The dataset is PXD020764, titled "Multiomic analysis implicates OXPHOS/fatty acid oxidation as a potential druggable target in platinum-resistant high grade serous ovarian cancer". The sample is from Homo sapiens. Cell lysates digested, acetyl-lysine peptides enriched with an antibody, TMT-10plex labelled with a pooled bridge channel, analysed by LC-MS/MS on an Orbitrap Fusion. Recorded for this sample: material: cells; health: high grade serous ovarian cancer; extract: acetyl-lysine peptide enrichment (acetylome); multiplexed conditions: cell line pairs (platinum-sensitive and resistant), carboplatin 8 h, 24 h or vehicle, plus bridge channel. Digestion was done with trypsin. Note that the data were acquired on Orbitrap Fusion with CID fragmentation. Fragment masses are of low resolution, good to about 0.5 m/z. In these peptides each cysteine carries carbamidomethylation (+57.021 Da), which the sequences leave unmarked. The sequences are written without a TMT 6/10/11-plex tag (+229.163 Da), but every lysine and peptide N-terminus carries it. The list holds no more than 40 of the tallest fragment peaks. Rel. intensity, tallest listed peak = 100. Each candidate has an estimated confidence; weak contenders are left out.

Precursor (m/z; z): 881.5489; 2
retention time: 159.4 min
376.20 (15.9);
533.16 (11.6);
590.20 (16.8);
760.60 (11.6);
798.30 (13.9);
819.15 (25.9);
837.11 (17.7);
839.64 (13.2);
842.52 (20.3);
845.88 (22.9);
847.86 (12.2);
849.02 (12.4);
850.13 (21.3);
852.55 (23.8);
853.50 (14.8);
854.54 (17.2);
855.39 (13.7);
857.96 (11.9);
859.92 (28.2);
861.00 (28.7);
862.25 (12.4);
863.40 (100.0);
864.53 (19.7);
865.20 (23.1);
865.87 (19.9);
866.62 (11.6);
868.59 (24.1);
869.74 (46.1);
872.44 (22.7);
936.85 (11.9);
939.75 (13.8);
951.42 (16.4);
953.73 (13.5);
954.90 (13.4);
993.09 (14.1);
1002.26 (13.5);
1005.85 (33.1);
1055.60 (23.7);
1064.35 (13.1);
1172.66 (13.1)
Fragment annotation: {"y1 +K": 376.20, "y3 +LT": 590.20, "y5 +FD": 852.55, "y6 +V": 951.42, "y7 +L": 1064.35, "b10": 1172.66, "precursor-H2O²⁺": 872.44, "y5 isotope": 853.50}
Possible sequences:
  GAVGALLVFDLTK (90%)
Modified residues: only the fixed ones
Chemical formula: C77[13C]8H142N16[15N]2O21
Calculated mass: 1761.0806 Da
Explained intensity: 17%
Bond coverage: 5 of 12
Protein match: Ras-related protein Rab-25 (RAB25, P57735)
Residues whose order the peaks leave open: G1-L6, F9-D10, L11-T12